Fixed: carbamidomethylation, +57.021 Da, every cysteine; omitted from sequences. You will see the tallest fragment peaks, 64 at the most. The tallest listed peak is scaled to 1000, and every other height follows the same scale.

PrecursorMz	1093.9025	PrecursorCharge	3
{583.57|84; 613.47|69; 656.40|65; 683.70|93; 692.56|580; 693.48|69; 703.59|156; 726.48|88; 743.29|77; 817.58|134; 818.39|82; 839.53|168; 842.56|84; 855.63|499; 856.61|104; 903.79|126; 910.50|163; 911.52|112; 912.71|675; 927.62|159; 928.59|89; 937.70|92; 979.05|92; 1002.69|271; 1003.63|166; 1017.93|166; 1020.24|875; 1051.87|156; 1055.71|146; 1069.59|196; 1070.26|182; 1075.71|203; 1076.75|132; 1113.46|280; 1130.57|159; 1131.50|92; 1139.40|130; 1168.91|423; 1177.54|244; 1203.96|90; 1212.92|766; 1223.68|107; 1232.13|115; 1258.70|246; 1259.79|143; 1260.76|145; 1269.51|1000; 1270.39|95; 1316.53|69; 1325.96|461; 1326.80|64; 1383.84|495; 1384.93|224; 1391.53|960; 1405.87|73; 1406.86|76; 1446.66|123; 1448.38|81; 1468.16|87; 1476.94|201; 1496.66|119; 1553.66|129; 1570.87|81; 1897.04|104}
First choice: DNVGIMILAQSVSQNPNDPHLGHALAVVGNAK
Confidence: strong
Modifications: none | Chemical formula: C141H231N43O45S | Error: +0.8 ppm | Explained intensity: 64% | Backbone bonds with an ion: 13 of 31 | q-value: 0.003 | Precursor neutral mass: 3278.686 Da | Order not fixed by the main ion series: D1-N2, V3-I5, Q10-S11, S13-Q14, P16-D18, P19-H23, A24-V28, G29-K32
Peak annotations: y(25)(2+) 1269.51; y(27)(2+) 1391.53; y(20)(2+) 1020.24; y(24)(2+) 1212.92; y(18)(2+) 912.71; y(14)(2+) 692.56; y(17)(2+) 855.63; y(14) 1383.84; y(26)(2+) 1325.96; y(22)(2+) or b(21)-H2O(2+) 1113.46; y(23)(2+) 1177.54; y(14) isotope 1384.93; y(21)(2+) 1069.59; y(30)(3+) 1017.93; b(9)-NH3 910.50; b(9) 927.62; b(10) or y(31)(3+) 1055.71; b(28)(2+) 1446.66; b(9)-NH3 isotope 911.52; b(12)-H2O 1223.68; b(18) 1897.04; b(9) isotope 928.59; y(9) 842.56; b(15) 1570.87; b(7) 743.29; y(26)-H2O(2+) 1316.53; b(6)-NH3 613.47

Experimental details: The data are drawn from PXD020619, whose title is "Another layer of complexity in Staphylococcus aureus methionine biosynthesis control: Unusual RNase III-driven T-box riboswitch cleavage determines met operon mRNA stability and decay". Taxon: Staphylococcus aureus subsp. aureus str. Newman. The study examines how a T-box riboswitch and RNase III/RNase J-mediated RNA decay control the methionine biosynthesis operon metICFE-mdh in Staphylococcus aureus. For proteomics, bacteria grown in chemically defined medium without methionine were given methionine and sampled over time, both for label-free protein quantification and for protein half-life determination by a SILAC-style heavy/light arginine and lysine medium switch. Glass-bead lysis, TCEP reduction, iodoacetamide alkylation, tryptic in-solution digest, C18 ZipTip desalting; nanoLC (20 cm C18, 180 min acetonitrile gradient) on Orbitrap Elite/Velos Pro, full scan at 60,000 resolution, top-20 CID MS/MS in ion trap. Recorded for this sample: strain: Newman; material: cells; medium: chemically defined medium without methionine; treatment: methionine addition after methionine deprivation; dose: 10 mM methionine. Cleaved with trypsin. Fragment masses are of low resolution, good to about 0.5 m/z.